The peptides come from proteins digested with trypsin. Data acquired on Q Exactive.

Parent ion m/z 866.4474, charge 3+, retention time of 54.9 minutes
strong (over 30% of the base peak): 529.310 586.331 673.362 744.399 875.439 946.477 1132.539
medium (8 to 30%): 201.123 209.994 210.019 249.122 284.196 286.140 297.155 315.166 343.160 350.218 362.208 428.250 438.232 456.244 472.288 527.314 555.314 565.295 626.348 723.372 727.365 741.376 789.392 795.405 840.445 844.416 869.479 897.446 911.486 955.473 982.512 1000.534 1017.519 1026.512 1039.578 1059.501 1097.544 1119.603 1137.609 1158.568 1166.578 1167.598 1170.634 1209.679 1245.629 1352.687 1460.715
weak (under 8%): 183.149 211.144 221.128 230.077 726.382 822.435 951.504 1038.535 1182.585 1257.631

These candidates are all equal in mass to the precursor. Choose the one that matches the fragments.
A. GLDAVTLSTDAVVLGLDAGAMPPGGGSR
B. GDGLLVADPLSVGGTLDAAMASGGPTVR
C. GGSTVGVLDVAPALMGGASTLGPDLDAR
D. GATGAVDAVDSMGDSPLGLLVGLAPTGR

Selected: B, GDGLLVADPLSVGGTLDAAMASGGPTVR. b and y ions matched in the spectrum: 2 for A, 21 for B, 0 for C and 0 for D.

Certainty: 99%
Annotated peaks: 183.15 (internal-PL-28); 201.12 (internal-LS); 211.14 (internal-PL); 230.08 (b3); 284.20 (internal-GLL); 286.14 (internal-DGL); 315.17 (a4); 343.16 (b4); 428.25 (a5); 456.24 (b5); 472.29 (y4); 529.31 (y5); 555.31 (b6); 586.33 (y6); 626.35 (b7); 673.36 (y7); 723.37 (b8-18); 726.38 (y8-18); 727.37 (y8-17); 741.38 (b8); 744.40 (y8); 875.44 (y9); 946.48 (y10); 951.50 (b10); 1017.52 (y11); 1038.54 (b11); 1119.60 (b12-18); 1132.54 (y12); 1137.61 (b12); 1245.63 (y13); 1352.69 (b15); 1460.72 (y16)